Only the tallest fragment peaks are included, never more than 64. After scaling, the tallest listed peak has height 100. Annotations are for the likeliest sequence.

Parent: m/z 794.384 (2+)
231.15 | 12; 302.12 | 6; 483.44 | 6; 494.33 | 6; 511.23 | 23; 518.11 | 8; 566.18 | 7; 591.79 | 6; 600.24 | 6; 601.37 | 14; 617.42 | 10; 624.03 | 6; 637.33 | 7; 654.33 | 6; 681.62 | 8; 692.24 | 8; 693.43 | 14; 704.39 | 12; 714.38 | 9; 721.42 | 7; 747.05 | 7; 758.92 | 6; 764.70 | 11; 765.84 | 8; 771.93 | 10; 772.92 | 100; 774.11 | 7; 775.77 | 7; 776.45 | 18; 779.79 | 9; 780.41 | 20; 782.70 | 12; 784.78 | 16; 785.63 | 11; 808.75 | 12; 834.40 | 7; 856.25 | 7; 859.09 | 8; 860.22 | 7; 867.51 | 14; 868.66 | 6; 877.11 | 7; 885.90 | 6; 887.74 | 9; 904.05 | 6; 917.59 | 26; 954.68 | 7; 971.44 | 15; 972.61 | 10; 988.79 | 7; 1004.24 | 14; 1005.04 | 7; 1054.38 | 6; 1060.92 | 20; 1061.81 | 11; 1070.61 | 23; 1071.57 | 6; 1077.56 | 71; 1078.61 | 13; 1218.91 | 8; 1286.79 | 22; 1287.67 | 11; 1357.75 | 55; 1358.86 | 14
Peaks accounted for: {"231.15": "y2 +PD", "302.12": "y3 +A", "518.11": "y5 +TD", "617.42": "y6 +V", "780.41": "y7 +Y", "867.51": "y8 +S", "1077.56": "y10 +PL", "1287.67": "y12 +PL", "511.23": "b4", "721.42": "b6 +PL", "971.44": "b8 +SY", "1070.61": "b9 +V", "1286.79": "b11 +TD", "1357.75": "b12 +A", "494.33": "b4-NH3", "704.39": "b6-NH3", "483.44": "a4", "693.43": "a6", "868.66": "y8 M+1", "972.61": "b8 M+1", "1071.57": "b9 M+1", "1078.61": "y10 M+1", "1358.86": "b12 M+1"}
Suggested sequence: WNPLPLSYVTDAPD (firm)
PTMs: none; Calculated monoisotopic mass: 1586.7617 Da; Source protein: DNA-binding protein SATB2 (SATB2, Q9UPW6); Observed mass: 1586.753 Da; Peptide ends: one end was not made by the enzyme

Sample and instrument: The sample was sourced from Homo sapiens. Enzyme: trypsin. How were the spectra acquired? On LTQ Orbitrap Velos, using CID. Low-resolution MS/MS; allow 0.5 m/z on fragment masses.